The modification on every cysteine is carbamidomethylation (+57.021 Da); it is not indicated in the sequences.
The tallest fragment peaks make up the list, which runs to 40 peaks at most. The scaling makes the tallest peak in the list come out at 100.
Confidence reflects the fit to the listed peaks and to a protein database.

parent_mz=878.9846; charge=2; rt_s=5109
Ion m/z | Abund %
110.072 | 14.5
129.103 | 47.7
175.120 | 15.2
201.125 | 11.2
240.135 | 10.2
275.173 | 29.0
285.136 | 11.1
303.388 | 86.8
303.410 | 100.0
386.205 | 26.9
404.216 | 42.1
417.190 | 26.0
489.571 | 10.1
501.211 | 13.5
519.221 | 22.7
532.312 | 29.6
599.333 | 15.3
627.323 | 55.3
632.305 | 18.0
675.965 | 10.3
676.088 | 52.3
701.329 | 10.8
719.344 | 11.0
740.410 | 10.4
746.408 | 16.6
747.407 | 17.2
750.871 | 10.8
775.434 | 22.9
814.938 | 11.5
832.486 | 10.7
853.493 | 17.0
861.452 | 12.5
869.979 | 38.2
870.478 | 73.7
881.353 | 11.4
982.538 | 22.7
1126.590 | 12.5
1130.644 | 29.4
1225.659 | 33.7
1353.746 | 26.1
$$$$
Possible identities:
- QRINDLIESGVKEGAK (99%)
Modifications: none
Intensity explained: 52%
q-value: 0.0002
Observed mass: 1755.955 Da
Annotated peaks:
| m/z | ion |
|---|---|
| 129.103 | y1-H2O |
| 201.125 | y2-NH3 |
| 275.173 | y3 |
| 386.205 | y4-H2O |
| 404.216 | y4 |
| 532.312 | y5 |
| 599.333 | a5 |
| 627.323 | b5 |
| 740.410 | b6 |
| 775.434 | y8 |
| 853.493 | b7 |
| 869.979 | p-H2O(2+) |
| 870.478 | p-NH3(2+) |
| 982.538 | b8 |
| 1126.590 | b10 |
| 1130.644 | y11 |
| 1225.659 | b11 |
| 1353.746 | b12 |

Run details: The sample derives from Drosophila melanogaster. Protein digestion was performed with trypsin. The data were collected using HCD fragmentation.